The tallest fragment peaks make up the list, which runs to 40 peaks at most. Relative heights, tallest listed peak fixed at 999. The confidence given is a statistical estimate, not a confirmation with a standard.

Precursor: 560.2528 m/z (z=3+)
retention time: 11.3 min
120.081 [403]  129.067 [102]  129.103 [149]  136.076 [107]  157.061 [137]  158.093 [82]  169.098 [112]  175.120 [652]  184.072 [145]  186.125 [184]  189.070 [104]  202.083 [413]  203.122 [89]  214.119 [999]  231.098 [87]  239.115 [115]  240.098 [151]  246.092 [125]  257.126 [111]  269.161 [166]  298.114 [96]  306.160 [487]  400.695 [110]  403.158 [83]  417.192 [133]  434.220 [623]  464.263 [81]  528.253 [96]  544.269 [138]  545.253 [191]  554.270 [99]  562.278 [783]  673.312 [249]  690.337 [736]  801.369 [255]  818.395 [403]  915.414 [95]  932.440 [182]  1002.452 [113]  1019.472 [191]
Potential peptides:
#1 GGVMGGSNSNQQQQMR, probability 99%
Modified residues: none
Monoisotopic mass: 1677.7311 Da
Precursor error: +3.2 ppm
Explained intensity: 78%
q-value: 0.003
Source protein: Transcriptional coactivator YAP1 (YAP1, P46937)
Residues: 292-307
Protein's organism: Homo sapiens
Neutral mass: 1677.737 Da
Specificity: one end was not made by the enzyme
Order taken from the database: G1-V3, M4-N8
Annotation:
y1 175.120
y2 306.160
y3 434.220
y4 562.278
y5 690.337
y6 818.395
y7 932.440
y8 1019.472
b3 214.119
y1-NH3 158.093
y3-NH3 417.192
y4-H2O 544.269
y4-NH3 545.253
y5-NH3 673.312
y6-NH3 801.369
y7-NH3 915.414
y8-NH3 1002.452
a3 186.125
int. SN-H2O 184.072
int. MG 189.070
int. SN 202.083
int. MGG 246.092
int. QQ 257.126
int. SNSN 403.158

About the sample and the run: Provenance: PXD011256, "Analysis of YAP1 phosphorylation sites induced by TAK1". Species of origin: Homo sapiens. Conditions of this sample: strain: HEK293T; material: cells; genotype: Flag-YAP with HA-TAK1 kinase-dead overexpression; extract: anti-Flag immunoprecipitate (YAP). The protease here was trypsin. Recorded with HCD fragmentation (instrument: LTQ Orbitrap Elite).